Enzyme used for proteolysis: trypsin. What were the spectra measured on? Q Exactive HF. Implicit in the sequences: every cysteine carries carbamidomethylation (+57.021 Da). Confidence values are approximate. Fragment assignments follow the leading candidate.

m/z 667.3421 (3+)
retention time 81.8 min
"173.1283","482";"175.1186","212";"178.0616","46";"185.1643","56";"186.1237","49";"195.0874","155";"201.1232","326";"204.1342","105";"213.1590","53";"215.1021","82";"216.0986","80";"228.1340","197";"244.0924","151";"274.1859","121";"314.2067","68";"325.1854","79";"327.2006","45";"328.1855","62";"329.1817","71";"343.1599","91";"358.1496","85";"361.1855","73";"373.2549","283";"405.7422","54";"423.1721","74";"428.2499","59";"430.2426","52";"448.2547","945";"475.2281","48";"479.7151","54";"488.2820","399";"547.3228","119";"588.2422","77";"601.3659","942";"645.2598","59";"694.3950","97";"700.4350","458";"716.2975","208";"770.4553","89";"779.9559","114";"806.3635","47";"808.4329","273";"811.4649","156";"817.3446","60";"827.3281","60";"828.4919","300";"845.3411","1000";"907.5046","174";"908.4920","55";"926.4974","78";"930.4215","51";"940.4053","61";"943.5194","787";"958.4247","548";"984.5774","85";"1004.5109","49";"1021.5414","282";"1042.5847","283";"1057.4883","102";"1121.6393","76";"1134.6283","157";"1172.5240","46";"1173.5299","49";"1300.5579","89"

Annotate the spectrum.
175.1186 -> y1, 274.1859 -> y2, 373.2549 -> y3, 488.2820 -> y4, 601.3659 -> y5, 700.4350 -> y6, 828.4919 -> y7, 943.5194 -> y8, 1042.5847 -> y9, 195.0874 -> b2, 358.1496 -> b3, 588.2422 -> b5, 645.2598 -> b6, 716.2975 -> b7, 845.3411 -> b8, 423.1721 -> b8(2+), 958.4247 -> b9, 479.7151 -> b9(2+), 1057.4883 -> b10, 1172.5240 -> b11, 811.4649 -> y7-NH3, 405.7422 -> y7-H2O(2+), 926.4974 -> y8-NH3, 827.3281 -> b8-H2O, 940.4053 -> b9-H2O, 817.3446 -> a8, 185.1643 -> int. IV-CO, 213.1590 -> int. IV, 215.1021 -> int. VD, 228.1340 -> int. QV, 244.0924 -> int. DQ, 328.1855 -> int. IVD, 343.1599 -> int. VDQ, 1173.5299 -> b11 M+1

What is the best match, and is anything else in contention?
1. GHYTEGAEIVDQVLDVVR [secure]
Further peaks fit a co-eluting peptide: NTLLPNILHTIGQTPLVR, 3+, precursor 667.39. Ions: 216.0986 -> b2, 329.1817 -> b3, 770.4553 -> y7, 984.5774 -> y9, 1121.6393 -> y10